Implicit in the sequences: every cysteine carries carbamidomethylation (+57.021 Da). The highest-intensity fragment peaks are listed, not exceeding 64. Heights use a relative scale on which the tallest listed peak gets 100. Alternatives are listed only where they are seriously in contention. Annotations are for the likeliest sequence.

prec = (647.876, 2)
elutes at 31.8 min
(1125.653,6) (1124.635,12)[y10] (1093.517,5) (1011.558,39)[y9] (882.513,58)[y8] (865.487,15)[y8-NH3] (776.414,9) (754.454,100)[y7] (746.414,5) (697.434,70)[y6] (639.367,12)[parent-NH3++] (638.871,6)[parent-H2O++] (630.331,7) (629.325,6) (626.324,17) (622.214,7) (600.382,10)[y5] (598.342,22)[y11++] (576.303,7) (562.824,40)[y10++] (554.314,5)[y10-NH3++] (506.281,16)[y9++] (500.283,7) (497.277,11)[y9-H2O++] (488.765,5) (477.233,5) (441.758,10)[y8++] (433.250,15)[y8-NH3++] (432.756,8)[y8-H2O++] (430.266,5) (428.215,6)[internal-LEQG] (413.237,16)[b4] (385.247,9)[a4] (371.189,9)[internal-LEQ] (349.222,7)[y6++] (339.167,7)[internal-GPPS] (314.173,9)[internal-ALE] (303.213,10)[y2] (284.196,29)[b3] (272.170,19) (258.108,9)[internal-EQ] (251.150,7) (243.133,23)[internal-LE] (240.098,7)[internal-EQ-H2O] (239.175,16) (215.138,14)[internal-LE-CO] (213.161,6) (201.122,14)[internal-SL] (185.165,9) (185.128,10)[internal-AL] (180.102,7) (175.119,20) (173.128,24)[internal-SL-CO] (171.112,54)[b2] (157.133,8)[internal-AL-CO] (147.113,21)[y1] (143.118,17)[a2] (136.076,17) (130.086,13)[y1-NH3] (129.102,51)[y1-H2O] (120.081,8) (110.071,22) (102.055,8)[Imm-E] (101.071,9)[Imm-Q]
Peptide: VALEQGPPSLRK
Posterior probability: 99%
Chemical formula: C57H99N17O17; Monoisotopic mass: 1293.7405 Da; Matched intensity: 79%; Bonds covered: 9 of 11; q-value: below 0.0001; Protein match: Amino acid transporter transmembrane domain-containing protein (A0A7M7M239); Location: 132-143; Species: Nasonia vitripennis; Measured neutral mass: 1293.737 Da; Residues whose order the peaks leave open: P8-L10

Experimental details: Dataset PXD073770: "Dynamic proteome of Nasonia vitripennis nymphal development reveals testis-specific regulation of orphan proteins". Taxon: Nasonia vitripennis. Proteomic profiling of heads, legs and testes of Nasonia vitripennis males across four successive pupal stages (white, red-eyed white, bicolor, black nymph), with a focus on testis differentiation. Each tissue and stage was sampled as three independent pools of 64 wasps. The digesting enzyme was trypsin. Which instrument? Q Exactive HF.